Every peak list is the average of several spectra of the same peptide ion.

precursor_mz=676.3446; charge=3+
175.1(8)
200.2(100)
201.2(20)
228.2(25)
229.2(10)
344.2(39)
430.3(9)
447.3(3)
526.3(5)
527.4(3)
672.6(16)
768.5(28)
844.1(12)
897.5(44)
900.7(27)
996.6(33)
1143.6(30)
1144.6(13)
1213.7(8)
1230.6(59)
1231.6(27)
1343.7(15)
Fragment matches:
175.1 → y1
200.2 → a2
228.2 → b2
430.3 → y4
526.3 → y5-H2O
672.6 → y12++
768.5 → y7
844.1 → y15++
897.5 → y8
900.7 → y16++
996.6 → y9
1143.6 → y10
1144.6 → y10 isotope
1213.7 → y11-NH3
1230.6 → y11
1231.6 → y11 isotope
1343.7 → y12
Candidate: NILDDLLSFVESHNSAPR - 0.99
Modified residues: none | Formula: C88H139N25O30 | Backbone bonds with an ion: 10 of 17

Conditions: Sampled organism(s): Zea mays. MS/MS fragmentation: HCD. Fragments were measured at unit resolution, so match them within 0.5 m/z.